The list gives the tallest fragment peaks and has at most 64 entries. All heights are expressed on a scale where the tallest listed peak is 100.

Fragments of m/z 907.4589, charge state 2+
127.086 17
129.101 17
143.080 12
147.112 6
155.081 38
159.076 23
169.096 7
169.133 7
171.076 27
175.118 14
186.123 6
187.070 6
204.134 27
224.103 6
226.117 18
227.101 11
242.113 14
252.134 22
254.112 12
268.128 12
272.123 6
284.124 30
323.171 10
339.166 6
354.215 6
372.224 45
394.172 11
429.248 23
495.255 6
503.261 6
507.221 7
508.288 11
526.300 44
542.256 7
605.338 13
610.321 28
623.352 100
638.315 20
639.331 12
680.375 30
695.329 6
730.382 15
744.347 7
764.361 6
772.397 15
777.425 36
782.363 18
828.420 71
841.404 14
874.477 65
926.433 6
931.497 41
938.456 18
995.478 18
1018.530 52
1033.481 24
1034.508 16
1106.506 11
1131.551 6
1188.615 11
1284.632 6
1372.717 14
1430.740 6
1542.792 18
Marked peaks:
147.112	y1 +K
204.134	y2 +G
372.224	y4 +PA
429.248	y5 +G
526.300	y6 +P
623.352	y7 +P
680.375	y8 +G
777.425	y9 +P
874.477	y10 +P
931.497	y11 +G
1018.530	y12 +S
1372.717	y16
1542.792	y18 +P[Oxidation]G
828.420	y19^2 +P[Oxidation]
159.076	b2 +TG
272.123	b3 +P[Oxidation]
129.101	y1-18
186.123	y2-18
354.215	y4-18
254.112	b3-18
127.086	int GP-28
143.080	int GP[Oxidation]-28
155.081	int GP
169.096	int PA
171.076	int GP[Oxidation]
224.103	int GPS-18
226.117	int GPA
227.101	int P[Oxidation]P[Oxidation]
242.113	int GPS
252.134	int GPP
268.128	int P[Oxidation]GP
284.124	int GP[Oxidation]P[Oxidation]
323.171	int PGPA
339.166	int SGPP
503.261	int PPGPPG
Peptide call: TGP[Oxidation]P[Oxidation]GPSGISGPPGPPGPAGK, probability 75%

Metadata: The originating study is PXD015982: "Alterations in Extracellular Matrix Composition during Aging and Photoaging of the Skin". Species sampled: Homo sapiens. The study examines how intrinsic aging and photoaging change the proteomic composition of the human dermal extracellular matrix. Skin from six donors in two groups (likely young and aged) was sampled at the hip, the inner arm (sun-protected) and the forearm (sun-exposed). Each sample was split into sequential cellular, soluble ECM and insoluble ECM fractions, which were analysed separately. Sample details: material: skin, hip; extract: insoluble ECM fraction (CNBr digest). Digestion enzyme: trypsin. Spectra were acquired on LTQ Orbitrap Velos.